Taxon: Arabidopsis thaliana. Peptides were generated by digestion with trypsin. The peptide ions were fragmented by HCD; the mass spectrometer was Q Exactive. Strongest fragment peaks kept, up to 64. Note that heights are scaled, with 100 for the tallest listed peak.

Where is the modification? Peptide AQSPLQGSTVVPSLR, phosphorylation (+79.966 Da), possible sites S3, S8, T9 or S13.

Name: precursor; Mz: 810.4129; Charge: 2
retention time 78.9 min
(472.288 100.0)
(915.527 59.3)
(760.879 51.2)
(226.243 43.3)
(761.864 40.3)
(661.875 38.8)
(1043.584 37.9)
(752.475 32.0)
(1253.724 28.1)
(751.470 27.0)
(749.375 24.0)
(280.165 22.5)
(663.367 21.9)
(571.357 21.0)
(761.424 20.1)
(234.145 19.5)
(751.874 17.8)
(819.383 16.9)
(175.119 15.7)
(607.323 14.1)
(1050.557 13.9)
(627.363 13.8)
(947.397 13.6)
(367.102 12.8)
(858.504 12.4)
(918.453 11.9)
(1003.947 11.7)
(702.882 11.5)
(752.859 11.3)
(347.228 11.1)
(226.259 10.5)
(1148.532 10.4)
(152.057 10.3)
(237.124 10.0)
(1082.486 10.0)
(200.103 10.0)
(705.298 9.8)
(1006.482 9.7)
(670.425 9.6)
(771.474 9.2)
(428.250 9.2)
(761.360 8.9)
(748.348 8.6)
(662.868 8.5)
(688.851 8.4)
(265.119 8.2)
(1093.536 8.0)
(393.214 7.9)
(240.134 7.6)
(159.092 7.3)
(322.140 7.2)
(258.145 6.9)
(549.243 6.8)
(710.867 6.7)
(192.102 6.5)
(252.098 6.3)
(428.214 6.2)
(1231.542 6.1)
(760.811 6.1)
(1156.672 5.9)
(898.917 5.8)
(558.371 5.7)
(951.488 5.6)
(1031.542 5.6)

Localization to S3 is in line with y9 at 915.527, y10 at 1043.584 and y12 at 1253.724; localization to S8 is not. The fragment evidence, y9 at 915.527, y10 at 1043.584 and y12 at 1253.724, agrees with S3 but not with T9. The ion evidence from y4 at 472.288, y9 at 915.527 and y10 at 1043.584 matches a modified S3 and not a modification on S13. Modification site S3, peptide AQS(ph)PLQGSTVVPSLR.

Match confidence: 99%
Assignments: 175.12 is y1 | 472.29 is y4 | 571.36 is y5 | 670.43 is y6 | 771.47 is y7 | 858.50 is y8 | 915.53 is y9 | 1043.58 is y10 | 1156.67 is y11 | 1253.72 is y12 | 627.36 is y12^2+ | 710.87 is y13^2+ | 200.10 is b2 | 367.10 is b3 | 705.30 is b6 | 1148.53 is b11 | 661.88 is y13-98^2+ | 607.32 is b6-98 | 951.49 is b10-98 | 1050.56 is b11-98 | 761.42 is precursor-98^2+